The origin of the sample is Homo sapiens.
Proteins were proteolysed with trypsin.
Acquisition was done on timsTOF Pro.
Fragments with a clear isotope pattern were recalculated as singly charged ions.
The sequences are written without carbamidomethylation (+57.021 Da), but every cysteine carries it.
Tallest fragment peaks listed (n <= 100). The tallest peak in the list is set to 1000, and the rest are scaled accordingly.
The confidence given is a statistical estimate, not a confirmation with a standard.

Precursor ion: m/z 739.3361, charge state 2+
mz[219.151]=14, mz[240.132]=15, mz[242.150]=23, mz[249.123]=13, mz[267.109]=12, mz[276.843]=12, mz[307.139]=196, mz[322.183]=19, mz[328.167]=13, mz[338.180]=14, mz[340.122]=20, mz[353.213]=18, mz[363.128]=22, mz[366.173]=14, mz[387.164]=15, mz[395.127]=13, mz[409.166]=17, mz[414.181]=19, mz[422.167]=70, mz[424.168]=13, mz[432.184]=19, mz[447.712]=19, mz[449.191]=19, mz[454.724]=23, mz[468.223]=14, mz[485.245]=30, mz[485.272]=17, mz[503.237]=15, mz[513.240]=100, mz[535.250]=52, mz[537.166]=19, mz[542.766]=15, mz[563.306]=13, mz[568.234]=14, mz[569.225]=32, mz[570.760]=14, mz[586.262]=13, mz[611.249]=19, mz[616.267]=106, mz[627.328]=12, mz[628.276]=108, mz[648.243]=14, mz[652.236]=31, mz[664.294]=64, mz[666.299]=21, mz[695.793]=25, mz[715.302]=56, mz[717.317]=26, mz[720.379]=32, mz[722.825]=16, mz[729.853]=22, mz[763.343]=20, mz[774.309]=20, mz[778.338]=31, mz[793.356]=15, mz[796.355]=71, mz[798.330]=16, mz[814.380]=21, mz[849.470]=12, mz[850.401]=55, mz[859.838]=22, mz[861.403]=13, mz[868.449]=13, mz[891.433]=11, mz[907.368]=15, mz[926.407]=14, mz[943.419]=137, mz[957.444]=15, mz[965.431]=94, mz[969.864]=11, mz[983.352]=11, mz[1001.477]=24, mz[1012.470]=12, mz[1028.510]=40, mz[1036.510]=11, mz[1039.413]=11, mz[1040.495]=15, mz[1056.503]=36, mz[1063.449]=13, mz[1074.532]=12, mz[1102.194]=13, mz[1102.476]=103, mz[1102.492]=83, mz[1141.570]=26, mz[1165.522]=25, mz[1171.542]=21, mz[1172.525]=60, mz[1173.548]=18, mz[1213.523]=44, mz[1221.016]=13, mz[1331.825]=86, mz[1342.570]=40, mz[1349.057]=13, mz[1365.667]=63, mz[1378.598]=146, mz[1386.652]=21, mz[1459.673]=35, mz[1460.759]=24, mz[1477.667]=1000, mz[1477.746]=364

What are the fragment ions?
y2 +CK = 307.139 | y3 +N(+0.98) = 422.167 | y4 +L = 535.250 | y5 +E = 664.294 | y7 +SV = 850.401 | y8 +D = 965.431 | y9 +H = 1102.476 | y10++ +E = 616.267 | y11 +F = 1378.598 | b4 = 513.240 | b5 +D = 628.276 | b6 +S = 715.302 | b7 +V = 814.380 | b8 +E = 943.419 | b9 +L = 1056.503 | b10 +N(+0.98) = 1171.542 | b10++ = 586.262 | y10-H2O = 1213.523 | b7-H2O = 796.355 | a2 = 219.151 | a9 = 1028.510 | prec = 1477.667 | int HDS = 340.122 | int FEH = 414.181

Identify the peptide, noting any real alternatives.
VFEHDSVELN(+0.98)CK
Est. probability: 0.99

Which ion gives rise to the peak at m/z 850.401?
You are looking at y7 at m/z 850.401, which corresponds to the last 7 residues (SVELNCK), charge 1+.

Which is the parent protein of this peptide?
S-formylglutathione hydrolase (ESD, P10768), residues 18 to 29.

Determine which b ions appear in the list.
b4, b5, b6, b7, b8, b9 and b10.